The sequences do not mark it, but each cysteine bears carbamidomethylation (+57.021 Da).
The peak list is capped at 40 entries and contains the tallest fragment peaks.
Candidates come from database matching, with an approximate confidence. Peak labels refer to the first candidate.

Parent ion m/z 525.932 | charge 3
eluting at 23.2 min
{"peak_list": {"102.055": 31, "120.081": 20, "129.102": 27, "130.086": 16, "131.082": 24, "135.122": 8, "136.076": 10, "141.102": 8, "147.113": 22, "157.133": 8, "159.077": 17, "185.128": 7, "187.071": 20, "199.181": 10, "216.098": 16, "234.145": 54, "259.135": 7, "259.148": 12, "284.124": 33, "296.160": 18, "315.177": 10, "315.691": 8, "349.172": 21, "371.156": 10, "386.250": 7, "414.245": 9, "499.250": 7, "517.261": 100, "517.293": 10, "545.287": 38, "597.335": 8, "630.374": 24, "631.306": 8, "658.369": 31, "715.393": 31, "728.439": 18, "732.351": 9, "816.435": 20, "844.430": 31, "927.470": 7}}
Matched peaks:
imm(E): 102.055
y1-18: 129.102
y1-17: 130.086
a2: 131.082
y1: 147.113
b2: 159.077
int(GE): 187.071
int(TN): 216.098
y2: 234.145
y5^2: 259.135
int(PAD): 284.124
b3: 315.177
y3: 349.172
int(PADS): 371.156
a4: 386.250
b4: 414.245
y5-18: 499.250
y5: 517.261
a5: 517.293
b5: 545.287
a6: 630.374
y6: 631.306
b6: 658.369
b7: 715.393
y7: 732.351
a8: 816.435
b8: 844.430
b9-18: 927.470
Best match: TGRVMLGETNPADSK (prob. 99%)
Mods: none | Elemental formula: C64H110N20O24S | Monoisotopic mass: 1574.7723 Da | Bonds covered: 12 of 14 | Neutral mass: 1574.774 Da

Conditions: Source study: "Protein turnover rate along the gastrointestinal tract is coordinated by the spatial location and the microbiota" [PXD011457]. Sample source (organism): Mus musculus. Experimental condition: treatment: germ-free. Proteins were proteolysed with trypsin. Fragmentation used: HCD.